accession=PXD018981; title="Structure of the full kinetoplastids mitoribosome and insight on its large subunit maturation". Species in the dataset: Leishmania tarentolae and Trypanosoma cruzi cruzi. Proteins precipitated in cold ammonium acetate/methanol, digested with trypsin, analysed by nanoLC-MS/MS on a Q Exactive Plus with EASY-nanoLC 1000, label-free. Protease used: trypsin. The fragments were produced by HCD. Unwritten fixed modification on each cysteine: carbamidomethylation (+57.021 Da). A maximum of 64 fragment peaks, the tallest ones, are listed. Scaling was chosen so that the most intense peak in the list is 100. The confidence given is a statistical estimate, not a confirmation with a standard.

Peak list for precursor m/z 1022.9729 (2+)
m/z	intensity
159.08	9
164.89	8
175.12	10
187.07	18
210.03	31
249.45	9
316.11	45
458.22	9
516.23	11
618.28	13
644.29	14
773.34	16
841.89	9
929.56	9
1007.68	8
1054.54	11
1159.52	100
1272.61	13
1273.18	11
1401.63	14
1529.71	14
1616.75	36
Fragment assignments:
175.12  y1 +R
618.28  y5
1159.52  y10
1272.61  y11 +L
1401.63  y12 +E
1529.71  y14 +GA
1616.75  y15 +S
187.07  b2 +DA
316.11  b3 +E
516.23  b5 +LS
644.29  b7 +GA
773.34  b8 +E
159.08  a2
Ranked matches:
  DAELSGAELPEVTDEEANR - confident, 99%
Modifications: none | Theoretical neutral mass: 2043.9233 Da | Precursor error: +3.9 ppm | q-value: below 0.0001 | Protein match: Trichohyalin (LtaPh_2210000, A0A640KG94) | Location: 170-188 | Taxon: Leishmania tarentolae | Order taken from the database: D1-A2, G6-A7, P10-D14, E15-N18